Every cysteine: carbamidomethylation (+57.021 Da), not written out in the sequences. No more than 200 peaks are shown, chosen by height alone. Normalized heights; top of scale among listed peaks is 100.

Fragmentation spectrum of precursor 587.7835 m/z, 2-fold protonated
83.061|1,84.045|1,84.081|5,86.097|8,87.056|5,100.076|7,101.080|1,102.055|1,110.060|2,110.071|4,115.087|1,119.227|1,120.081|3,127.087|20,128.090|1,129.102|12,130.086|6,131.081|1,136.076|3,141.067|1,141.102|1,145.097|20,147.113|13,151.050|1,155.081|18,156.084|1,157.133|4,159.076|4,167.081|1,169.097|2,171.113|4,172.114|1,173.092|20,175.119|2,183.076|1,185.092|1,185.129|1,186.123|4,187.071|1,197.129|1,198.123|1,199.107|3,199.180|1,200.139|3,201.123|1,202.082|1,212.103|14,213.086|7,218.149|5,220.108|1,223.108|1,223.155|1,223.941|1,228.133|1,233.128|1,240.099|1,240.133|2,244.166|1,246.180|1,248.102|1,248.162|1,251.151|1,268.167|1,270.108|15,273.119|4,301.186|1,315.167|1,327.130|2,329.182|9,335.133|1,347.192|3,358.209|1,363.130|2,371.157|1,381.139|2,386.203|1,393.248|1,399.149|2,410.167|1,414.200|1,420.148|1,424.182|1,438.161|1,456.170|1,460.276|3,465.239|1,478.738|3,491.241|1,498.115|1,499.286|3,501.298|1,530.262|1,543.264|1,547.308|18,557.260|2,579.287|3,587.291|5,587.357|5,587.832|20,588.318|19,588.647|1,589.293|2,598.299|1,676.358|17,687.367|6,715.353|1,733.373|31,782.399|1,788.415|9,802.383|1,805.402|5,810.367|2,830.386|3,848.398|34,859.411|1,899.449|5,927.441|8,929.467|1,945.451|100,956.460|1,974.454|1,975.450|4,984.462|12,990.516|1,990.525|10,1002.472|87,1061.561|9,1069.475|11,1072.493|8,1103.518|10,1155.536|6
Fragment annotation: 945.45 (y9) | 1002.47 (y10) | 848.40 (y8) | 733.37 (y7) | 145.10 (a2) | 173.09 (b2) | 155.08 (b2-H2O) | 547.31 (y5) | 270.11 (internal-GPD) | 212.10 (b3-H2O) | 147.11 (y1) | 129.10 (y1-H2O) | 984.46 (y10-H2O) | 1103.52 (y11) | 329.18 (y3-H2O) | 927.44 (y9-H2O) | 86.10 (imm. L/I) | 213.09 (internal-PD) | 130.09 (y1-NH3) | 84.08 (imm. K-NH3) | 218.15 (y2) | 159.08 (internal-TG) | 460.28 (y4) | 347.19 (y3) | 830.39 (y8-H2O) | 200.14 (y2-H2O) | 327.13 (internal-GPDG) | 399.15 (internal-PDGE) | 810.37 (b9-H2O) | 371.16 (internal-TGPD) | 131.08 (internal-TG-CO) | 185.09 (internal-PD-CO) | 102.06 (imm. E) | 424.18 (b5-H2O) | 201.12 (y2-NH3) | 156.08 (b2-H2O 13C) | 187.07 (internal-GE) | 141.07 (internal-TG-H2O) | 84.05 (imm. E-H2O)
Peptide: ATGPDGESLT[Formyl]AK
Confidence: 0.90
Modifications: formylation on T10; Calculated mass: 1173.5513 Da; Matched intensity: 63%; Bond coverage: 10 of 11; Residues the ladder does not order: G6-E7

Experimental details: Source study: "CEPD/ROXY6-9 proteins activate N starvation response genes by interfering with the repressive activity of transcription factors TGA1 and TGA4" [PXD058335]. Species of origin: Arabidopsis thaliana. Recorded for this sample: strain: Col-0; material: root; treatment: biotin 150 µM, 1 h; extract: streptavidin pull-down of biotinylated proteins. The sample was digested using trypsin. Instrument: Q Exactive HF. Fragments with a clear isotope pattern were recalculated as singly charged ions.